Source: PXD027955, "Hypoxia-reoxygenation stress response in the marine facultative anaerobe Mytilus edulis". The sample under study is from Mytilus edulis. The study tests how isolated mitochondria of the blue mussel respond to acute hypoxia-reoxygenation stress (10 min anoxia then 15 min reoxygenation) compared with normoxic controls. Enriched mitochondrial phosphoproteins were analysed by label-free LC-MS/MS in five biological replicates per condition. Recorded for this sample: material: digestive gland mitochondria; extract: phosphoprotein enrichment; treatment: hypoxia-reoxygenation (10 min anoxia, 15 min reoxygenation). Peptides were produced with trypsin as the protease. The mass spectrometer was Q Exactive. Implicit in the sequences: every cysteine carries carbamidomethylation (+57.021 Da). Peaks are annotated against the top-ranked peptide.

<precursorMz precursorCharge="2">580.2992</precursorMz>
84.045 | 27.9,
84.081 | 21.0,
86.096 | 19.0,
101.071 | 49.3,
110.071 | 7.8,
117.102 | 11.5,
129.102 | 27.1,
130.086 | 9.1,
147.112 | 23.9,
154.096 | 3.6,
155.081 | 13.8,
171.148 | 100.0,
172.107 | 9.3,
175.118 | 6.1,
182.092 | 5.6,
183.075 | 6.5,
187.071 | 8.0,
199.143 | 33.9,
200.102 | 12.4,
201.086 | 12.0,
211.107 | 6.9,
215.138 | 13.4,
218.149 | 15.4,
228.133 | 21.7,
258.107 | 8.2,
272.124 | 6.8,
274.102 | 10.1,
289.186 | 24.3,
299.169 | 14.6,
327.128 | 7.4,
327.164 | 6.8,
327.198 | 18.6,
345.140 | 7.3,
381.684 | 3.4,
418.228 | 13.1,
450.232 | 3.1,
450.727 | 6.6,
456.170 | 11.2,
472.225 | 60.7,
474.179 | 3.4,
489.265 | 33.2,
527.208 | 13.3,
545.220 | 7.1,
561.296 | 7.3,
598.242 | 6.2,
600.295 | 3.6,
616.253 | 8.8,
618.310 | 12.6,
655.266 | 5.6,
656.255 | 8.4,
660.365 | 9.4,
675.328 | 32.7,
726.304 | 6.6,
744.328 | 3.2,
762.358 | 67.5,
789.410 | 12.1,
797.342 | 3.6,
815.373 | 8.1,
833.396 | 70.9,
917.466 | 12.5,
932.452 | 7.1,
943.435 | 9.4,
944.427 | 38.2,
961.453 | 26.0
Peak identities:
147.112  y1
218.149  y2
289.186  y3
418.228  y4
489.265  y5
618.310  y6
675.328  y7
762.358  y8
381.684  y8^2
833.396  y9
961.453  y10
199.143  b2
327.198  b3
129.102  y1-H2O
130.086  y1-NH3
600.295  y6-H2O
944.427  y10-NH3
472.225  y10-H2O^2
171.148  a2
172.107  int(QA-CO)
183.075  int(EA-H2O)
187.071  int(GE)
200.102  int(QA)
201.086  int(EA)
228.133  int(VQ)
258.107  int(GEA)
272.124  int(AEA)
274.102  int(SGE)
299.169  int(VQA)
345.140  int(ASGE)
84.045  E-H2O immonium
84.081  K-NH3 immonium
101.071  Q immonium
Possible peptides: {"VVQASGEAEAAK": "99%"}
Mods: none; Calculated mass: 1158.5881 Da; Error: -3.6 ppm; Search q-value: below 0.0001; Organism: Mytilus edulis; Measured neutral mass: 1158.584 Da